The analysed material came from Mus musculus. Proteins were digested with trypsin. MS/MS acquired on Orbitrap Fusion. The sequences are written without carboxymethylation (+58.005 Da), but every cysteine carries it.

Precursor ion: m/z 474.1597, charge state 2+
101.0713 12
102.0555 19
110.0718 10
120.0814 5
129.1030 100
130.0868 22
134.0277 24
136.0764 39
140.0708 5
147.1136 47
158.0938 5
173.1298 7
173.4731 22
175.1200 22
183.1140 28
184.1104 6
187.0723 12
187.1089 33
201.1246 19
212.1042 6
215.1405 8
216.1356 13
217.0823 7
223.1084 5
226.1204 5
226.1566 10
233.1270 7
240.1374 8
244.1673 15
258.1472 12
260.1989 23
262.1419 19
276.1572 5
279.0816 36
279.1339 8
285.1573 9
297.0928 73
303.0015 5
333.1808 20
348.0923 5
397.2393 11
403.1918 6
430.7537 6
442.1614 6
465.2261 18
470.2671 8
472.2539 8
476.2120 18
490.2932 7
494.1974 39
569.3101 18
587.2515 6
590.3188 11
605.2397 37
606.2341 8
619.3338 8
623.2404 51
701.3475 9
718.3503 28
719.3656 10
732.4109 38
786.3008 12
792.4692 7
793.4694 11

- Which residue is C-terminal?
  That is lysine (K).

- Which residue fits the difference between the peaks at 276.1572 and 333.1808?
  The gap amounts to 57.0236; the matching residue is glycine (G) at residue mass 57.0215.

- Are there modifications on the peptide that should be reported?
  Modifications to report: none.

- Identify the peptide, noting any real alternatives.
  CYECGEK - 99%

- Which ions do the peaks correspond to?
  102.0555 [imm E]; 129.1030 [y1-18]; 130.0868 [y1-17]; 134.0277 [a1]; 136.0764 [imm Y]; 147.1136 [y1]; 258.1472 [y2-18]; 276.1572 [y2]; 297.0928 [a2]; 333.1808 [y3]; 494.1974 [y4]; 605.2397 [y5-18]; 623.2404 [y5]; 786.3008 [y6]

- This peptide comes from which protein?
  Serine/arginine-rich splicing factor 7 (Srsf7, Q8BL97), residues 135 to 141.

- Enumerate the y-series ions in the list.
  y1, y2, y3, y4, y5 and y6.

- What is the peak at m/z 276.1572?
  The ion observed at m/z 276.1572 is y2. It represents the last 2 residues (EK), charge 1+.

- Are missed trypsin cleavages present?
  None were missed.